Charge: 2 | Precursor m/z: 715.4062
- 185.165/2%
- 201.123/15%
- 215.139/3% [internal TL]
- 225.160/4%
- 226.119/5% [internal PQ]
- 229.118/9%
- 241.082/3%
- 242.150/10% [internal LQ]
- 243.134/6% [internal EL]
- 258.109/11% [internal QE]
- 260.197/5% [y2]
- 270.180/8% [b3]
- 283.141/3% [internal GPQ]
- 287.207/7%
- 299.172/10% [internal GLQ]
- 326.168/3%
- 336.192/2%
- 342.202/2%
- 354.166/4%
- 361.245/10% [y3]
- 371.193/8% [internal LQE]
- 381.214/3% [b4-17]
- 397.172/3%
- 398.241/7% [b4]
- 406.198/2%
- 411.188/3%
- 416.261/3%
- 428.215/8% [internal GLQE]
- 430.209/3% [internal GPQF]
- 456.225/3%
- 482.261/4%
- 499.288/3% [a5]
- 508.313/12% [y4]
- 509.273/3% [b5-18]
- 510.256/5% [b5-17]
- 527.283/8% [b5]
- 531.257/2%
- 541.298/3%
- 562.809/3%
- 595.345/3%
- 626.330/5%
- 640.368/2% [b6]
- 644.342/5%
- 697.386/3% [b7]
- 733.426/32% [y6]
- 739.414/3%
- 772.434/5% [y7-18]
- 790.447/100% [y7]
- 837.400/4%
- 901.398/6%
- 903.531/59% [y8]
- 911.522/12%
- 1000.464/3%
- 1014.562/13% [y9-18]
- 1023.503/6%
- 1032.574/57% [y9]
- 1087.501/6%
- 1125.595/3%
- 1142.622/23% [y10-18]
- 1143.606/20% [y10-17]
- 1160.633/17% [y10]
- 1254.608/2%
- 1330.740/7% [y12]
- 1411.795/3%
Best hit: VGLQELGPQFTLK (prob. 0.99)
Elemental formula: C66H108N16O19; Error: +0.1 ppm; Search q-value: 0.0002; Source protein: Ribosome production factor 1 (RPF1, P38805); Precursor neutral mass: 1428.798 Da; Stretches of unproven order: G2-L3, P8-Q9, L12-K13

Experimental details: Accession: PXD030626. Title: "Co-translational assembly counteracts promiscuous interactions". Sample species: Saccharomyces cerevisiae. The sample: material: affinity pull-down eluate. Proteolysis: trypsin. The instrument in this experiment was Orbitrap Fusion Lumos. Fragment peaks have been charge-reduced to 1+ wherever their charge could be determined.